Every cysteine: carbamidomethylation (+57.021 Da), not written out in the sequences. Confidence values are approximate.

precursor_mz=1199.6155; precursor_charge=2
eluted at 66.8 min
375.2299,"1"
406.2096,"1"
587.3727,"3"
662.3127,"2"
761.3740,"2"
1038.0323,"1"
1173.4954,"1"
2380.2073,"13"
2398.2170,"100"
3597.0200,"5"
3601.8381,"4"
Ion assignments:
375.2299 → y3
587.3727 → y5
2398.2170 → precursor
Match: QPVTPSSVAVQCSENQVLVEVK, probability 60%; alternatively something unlisted, probability 40%
Observed mass: 2397.216 Da

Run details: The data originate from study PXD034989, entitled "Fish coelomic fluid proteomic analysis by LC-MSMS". The protein sample was treated with trypsin for digestion. Data acquired on timsTOF Pro.